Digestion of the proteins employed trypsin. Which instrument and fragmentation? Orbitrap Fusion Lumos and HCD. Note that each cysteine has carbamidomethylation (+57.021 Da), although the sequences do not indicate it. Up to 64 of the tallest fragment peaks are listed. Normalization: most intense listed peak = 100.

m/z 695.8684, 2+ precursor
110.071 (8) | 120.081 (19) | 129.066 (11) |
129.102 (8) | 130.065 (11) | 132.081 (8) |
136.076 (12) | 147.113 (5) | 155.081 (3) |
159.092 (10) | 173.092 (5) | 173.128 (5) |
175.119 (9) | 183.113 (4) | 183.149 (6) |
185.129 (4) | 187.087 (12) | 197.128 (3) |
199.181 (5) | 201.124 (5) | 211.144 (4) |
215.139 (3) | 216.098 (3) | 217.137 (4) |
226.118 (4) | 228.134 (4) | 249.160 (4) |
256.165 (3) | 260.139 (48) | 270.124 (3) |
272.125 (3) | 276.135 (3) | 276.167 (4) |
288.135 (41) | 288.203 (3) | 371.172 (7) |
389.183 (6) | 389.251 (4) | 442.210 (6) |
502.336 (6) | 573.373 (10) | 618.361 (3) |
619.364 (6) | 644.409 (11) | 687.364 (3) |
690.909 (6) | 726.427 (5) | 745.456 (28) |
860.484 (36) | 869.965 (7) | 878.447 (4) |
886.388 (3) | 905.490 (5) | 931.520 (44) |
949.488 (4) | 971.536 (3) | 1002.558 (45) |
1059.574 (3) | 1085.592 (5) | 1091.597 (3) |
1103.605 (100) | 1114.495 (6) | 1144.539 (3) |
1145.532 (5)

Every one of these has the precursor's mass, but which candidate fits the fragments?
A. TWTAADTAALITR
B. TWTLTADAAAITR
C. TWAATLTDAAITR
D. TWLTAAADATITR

Best fit: A
b and y ion matches: 13 for A, 7 for B, 6 for C and 5 for D.

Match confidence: secure
Peak annotations:
TA-H2O internal	155.081
immonium W	159.092
TA internal	173.092
y_1	175.119
AL internal	185.129
IT-H2O internal	197.128
IT internal	215.139
AAL internal	256.165
a_2	260.139
b_2-H2O	270.124
y_2	276.167
b_2	288.135
b_3-H2O	371.172
b_3	389.183
y_3	389.251
b_4-H2O	442.210
y_4	502.336
y_5	573.373
y_6	644.409
y_7	745.456
y_8	860.484
y_9	931.520
y_10	1002.558
y_11-H2O	1085.592
y_11	1103.605